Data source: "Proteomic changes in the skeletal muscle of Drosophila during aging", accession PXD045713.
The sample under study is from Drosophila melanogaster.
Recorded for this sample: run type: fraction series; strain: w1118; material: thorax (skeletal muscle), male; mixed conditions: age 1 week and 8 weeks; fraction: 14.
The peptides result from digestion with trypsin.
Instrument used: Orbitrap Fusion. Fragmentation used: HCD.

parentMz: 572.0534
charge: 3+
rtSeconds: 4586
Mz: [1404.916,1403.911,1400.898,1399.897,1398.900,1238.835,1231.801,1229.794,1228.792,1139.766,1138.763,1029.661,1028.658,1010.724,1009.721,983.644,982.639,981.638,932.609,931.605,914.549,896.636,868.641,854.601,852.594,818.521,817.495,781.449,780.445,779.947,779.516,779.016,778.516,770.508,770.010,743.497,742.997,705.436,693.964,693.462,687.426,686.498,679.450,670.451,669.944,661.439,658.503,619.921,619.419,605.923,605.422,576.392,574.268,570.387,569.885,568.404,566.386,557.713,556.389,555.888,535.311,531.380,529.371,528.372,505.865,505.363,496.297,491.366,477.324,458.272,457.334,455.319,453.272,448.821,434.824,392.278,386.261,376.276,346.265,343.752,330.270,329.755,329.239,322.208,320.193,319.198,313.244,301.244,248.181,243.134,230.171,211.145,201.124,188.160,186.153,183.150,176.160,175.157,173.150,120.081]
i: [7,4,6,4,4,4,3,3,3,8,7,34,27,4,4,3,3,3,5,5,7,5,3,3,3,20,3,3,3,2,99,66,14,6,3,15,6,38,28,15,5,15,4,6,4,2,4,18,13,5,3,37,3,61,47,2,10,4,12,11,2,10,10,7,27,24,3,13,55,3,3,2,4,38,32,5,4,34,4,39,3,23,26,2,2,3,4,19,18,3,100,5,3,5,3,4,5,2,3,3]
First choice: [+229.1629]-VK[+229.1629]PLLEVTK[+229.1629]
Assignment confidence: 99%
PTMs: a TMT 6/10/11-plex tag on the N-terminus, a TMT 6/10/11-plex tag on K2 and a TMT 6/10/11-plex tag on K9
Formula: C72[13C]12H147N14[15N]3O19
Precursor mass error: +0.6 ppm
Share of listed intensity explained: 58%
Bonds covered: 8 of 8
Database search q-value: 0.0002
Order not fixed by the main ion series: none
Ions assigned:
y1 376.28
y2 477.32
y3 576.39
y4 705.44
y5 818.52
y6 931.61
y7 1028.66
y8++ 693.46
b1 329.24
b2 686.50
b2++ 343.75
b3++ 392.28
b4 896.64
b4++ 448.82
b5 1009.72
b5++ 505.36
b6 1138.76
b6++ 569.89
b7++ 619.42
b8++ 669.94
y4-H2O 687.43
a1 301.24
a2 658.50
a4 868.64
internal PLLE 453.27
internal K[+229.1629]PL 568.40
tag ion 230.17
b5++ isotope 505.87
b6++ isotope 570.39
b7++ isotope 619.92
b8++ isotope 670.45
y6 isotope 932.61
b5 isotope 1010.72
y7 isotope 1029.66
b6 isotope 1139.77